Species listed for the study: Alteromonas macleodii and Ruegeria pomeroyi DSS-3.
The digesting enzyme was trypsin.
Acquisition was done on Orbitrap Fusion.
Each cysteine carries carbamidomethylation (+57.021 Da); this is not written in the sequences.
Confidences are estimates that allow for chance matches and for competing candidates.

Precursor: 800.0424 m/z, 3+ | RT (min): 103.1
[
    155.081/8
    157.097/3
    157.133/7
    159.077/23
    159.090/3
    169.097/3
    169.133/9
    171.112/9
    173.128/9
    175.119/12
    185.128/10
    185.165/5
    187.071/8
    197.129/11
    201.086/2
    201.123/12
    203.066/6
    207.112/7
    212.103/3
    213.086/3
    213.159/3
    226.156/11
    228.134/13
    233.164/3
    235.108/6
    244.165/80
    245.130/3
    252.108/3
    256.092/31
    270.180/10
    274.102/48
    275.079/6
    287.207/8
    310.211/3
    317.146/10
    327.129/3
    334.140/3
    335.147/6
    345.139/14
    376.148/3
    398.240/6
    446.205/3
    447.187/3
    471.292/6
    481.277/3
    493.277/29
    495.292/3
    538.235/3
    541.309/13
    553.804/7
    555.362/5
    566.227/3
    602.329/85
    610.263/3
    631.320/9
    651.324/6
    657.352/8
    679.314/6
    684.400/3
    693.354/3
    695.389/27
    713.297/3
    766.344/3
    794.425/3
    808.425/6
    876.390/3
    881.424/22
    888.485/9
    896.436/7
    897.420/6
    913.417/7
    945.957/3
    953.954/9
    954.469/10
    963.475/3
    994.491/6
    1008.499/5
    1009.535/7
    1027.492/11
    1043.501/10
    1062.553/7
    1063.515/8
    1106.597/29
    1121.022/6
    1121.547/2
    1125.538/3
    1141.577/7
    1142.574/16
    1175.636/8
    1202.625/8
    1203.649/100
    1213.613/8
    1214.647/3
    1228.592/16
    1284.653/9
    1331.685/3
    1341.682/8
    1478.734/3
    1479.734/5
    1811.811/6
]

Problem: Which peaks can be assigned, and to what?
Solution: 159.08 is b2 | 226.16 is y2-H2O | 228.13 is internal-GGI | 244.17 is y2 | 256.09 is b3-H2O | 274.10 is b3 | 275.08 is internal-CGG | 317.15 is a4 | 327.13 is b4-H2O | 334.14 is internal-DAF | 345.14 is b4 | 471.29 is y5 | 631.32 is y6 | 881.42 is y8 | 896.44 is y16²⁺ | 953.95 is y17²⁺ | 994.49 is y9 | 1027.49 is y18²⁺ | 1141.58 is y10 | 1228.59 is y11 | 1341.68 is y12 | 1478.73 is y13 | 1479.73 is y13+i

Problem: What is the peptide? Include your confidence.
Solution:
* ASDAFDAQNHLSFISYCGGIPK, very high
Another precursor seems to contribute: LGVQPPSQVPLFYR, 2+, precursor 800.94. Ions: 171.11 is b2 | 175.12 is y1 | 270.18 is b3 | 398.24 is b4 | 495.29 is b5 | 695.39 is y5 | 1009.54 is y8 | 1106.60 is y9 | 1203.65 is y10